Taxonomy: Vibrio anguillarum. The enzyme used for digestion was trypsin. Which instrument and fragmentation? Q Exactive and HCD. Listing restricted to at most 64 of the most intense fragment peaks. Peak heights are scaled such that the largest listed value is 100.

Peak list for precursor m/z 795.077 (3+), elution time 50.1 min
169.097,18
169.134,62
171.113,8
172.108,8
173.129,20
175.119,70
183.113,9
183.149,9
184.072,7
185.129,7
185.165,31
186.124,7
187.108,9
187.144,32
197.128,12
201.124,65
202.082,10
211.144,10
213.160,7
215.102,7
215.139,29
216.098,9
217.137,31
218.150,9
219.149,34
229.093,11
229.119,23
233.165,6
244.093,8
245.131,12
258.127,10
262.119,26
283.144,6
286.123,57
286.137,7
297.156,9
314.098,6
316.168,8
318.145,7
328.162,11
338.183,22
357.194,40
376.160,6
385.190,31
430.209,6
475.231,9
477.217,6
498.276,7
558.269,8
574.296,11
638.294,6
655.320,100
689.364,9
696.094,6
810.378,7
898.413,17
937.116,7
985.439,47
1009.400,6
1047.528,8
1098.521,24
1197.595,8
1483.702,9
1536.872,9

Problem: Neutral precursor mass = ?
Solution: 2382.209 Da, where the mass equals 3 times (m/z − 1.00728).

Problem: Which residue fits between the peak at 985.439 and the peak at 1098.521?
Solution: The gap comes to 113.082. The residue that fits is leucine or isoleucine (L/I), residue mass 113.084.

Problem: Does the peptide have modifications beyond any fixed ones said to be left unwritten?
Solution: Negative.

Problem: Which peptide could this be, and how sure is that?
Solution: {"VFNNVTLLPGMVLSNEPGYYR": "99%"}

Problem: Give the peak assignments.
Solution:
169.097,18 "n/a"
169.134,62 "n/a"
171.113,8 "n/a"
172.108,8 "n/a"
173.129,20 "n/a"
175.119,70 "y1"
183.113,9 "n/a"
183.149,9 "n/a"
184.072,7 "n/a"
185.129,7 "n/a"
185.165,31 "n/a"
186.124,7 "n/a"
187.108,9 "n/a"
187.144,32 "n/a"
197.128,12 "n/a"
201.124,65 "n/a"
202.082,10 "n/a"
211.144,10 "n/a"
213.160,7 "n/a"
215.102,7 "n/a"
215.139,29 "n/a"
216.098,9 "n/a"
217.137,31 "n/a"
218.150,9 "n/a"
219.149,34 "a2"
229.093,11 "n/a"
229.119,23 "n/a"
233.165,6 "n/a"
244.093,8 "n/a"
245.131,12 "n/a"
258.127,10 "n/a"
262.119,26 "n/a"
283.144,6 "n/a"
286.123,57 "int(PGM)"
286.137,7 "n/a"
297.156,9 "n/a"
314.098,6 "n/a"
316.168,8 "n/a"
318.145,7 "int(PGY)"
328.162,11 "y5^2"
338.183,22 "y2"
357.194,40 "n/a"
376.160,6 "int(FNN)"
385.190,31 "int(PGMV)"
430.209,6 "n/a"
475.231,9 "b4"
477.217,6 "n/a"
498.276,7 "int(PGMVL)"
558.269,8 "y4"
574.296,11 "b5"
638.294,6 "y5-17"
655.320,100 "y5"
689.364,9 "n/a"
696.094,6 "n/a"
810.378,7 "n/a"
898.413,17 "y7"
937.116,7 "n/a"
985.439,47 "y8"
1009.400,6 "n/a"
1047.528,8 "n/a"
1098.521,24 "y9"
1197.595,8 "y10"
1483.702,9 "n/a"
1536.872,9 "n/a"

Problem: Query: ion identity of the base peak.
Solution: m/z 655.320: y5, the last 5 residues (PGYYR), charge 1+.

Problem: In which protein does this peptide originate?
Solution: Aminopeptidase P family protein (EAY07_18305, A0AAW4AVG3), residues 507 to 527.

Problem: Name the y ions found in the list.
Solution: y1, y2, y4, y5, y7, y8, y9 and y10.